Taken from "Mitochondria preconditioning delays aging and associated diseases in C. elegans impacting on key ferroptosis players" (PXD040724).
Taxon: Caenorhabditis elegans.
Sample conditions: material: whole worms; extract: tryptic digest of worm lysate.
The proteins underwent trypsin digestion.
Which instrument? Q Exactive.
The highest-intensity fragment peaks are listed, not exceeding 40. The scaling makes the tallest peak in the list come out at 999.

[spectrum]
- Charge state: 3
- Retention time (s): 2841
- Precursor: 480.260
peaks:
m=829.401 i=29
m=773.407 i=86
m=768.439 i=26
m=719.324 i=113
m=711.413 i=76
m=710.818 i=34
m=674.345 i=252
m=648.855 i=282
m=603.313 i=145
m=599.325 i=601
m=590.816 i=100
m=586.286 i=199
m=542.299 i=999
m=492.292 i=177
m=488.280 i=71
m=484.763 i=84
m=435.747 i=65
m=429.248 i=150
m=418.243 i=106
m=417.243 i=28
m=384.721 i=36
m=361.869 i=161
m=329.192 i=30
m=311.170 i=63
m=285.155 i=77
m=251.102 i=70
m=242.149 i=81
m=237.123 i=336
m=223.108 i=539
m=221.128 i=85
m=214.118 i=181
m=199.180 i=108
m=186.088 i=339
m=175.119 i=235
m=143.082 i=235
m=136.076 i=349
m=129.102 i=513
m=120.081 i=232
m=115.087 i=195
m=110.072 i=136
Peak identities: 175.12 y1+ | 329.19 y6++ | 429.25 y8++ | 542.30 y10++ | 599.33 y11++ | 648.86 y12++ | 143.08 b2+ | 242.15 b3+ | 484.76 y9-H2O++ | 115.09 a2+ | 285.16 internal-AVN | 311.17 internal-VNP
Best hit: AAVNPESIAASRPR
Confidence: very likely
Other contenders: n/a
PTMs: none; Elemental formula: C60H103N21O20; Matched intensity: 40%